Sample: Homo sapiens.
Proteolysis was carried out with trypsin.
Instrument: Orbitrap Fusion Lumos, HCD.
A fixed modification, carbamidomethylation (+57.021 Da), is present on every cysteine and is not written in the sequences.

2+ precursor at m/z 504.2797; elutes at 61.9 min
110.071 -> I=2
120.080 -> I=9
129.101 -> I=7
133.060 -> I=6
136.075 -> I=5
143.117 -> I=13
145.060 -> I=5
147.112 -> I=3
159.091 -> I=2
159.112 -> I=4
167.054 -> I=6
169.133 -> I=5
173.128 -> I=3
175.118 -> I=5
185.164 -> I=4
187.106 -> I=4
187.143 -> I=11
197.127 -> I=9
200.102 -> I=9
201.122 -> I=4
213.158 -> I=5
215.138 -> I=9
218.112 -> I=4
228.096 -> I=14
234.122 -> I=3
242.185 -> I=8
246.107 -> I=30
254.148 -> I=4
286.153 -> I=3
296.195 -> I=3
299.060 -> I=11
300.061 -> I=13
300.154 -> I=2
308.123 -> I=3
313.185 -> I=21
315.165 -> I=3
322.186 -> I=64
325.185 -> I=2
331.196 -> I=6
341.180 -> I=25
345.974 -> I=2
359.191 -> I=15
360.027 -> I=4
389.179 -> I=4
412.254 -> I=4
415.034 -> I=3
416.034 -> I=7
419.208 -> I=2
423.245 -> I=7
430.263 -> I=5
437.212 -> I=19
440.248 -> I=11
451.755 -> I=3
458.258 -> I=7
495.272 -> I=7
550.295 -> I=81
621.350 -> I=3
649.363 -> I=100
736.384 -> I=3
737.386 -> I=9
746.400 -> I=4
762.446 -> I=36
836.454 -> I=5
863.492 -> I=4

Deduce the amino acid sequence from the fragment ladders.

A neutral mass of 1006.545 Da follows from the precursor at m/z 504.2797 with charge 2+.

Reading from the C-terminal end, the y series starts at water plus a proton (19.018):
y1 175.118: +156.100 = R
y2 322.186: +147.068 = F
y3 437.212: +115.026 = D
y4 550.295: +113.083 = L/I
y5 649.363: +99.068 = V
y6 762.446: +113.083 = L/I
y7 863.492: +101.046 = T
Remaining mass between the last y ion and MH+: 144.06 = a gap (could be G + S, in either order)

The b-ion series, read from the N-terminus, with a start of 1.007 (one proton):
b2 145.060: +144.053 = a gap (could be G + S, in either order)
b3 246.107: +101.047 = T
b4 359.191: +113.084 = L/I
b5 458.258: +99.067 = V

The steps fix (144.053 Da)TLVLDFR, where a mass stands for residues that they leave open. Each L may be isoleucine.

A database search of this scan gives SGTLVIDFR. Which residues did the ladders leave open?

SG weighs 144.053, for the gap of 144.053.
Whole peptide: calculated 1006.545 Da, measured 1006.545.

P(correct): 99%
Identified fragments: 120.080 (F immonium), 145.060 (b2), 175.118 (y1), 185.164 (int(LV-CO)), 187.143 (int(TL-CO)), 197.127 (int(TL-H2O)), 213.158 (int(LV)), 215.138 (int(TL)), 218.112 (a3), 228.096 (b3-H2O), 246.107 (b3), 322.186 (y2), 325.185 (y5^2), 331.196 (a4), 341.180 (b4-H2O), 359.191 (b4), 423.245 (y7-H2O^2), 430.263 (a5), 437.212 (y3), 440.248 (b5-H2O), 451.755 (y8-H2O^2), 458.258 (b5), 495.272 (precursor-H2O^2), 550.295 (y4), 649.363 (y5), 762.446 (y6), 863.492 (y7)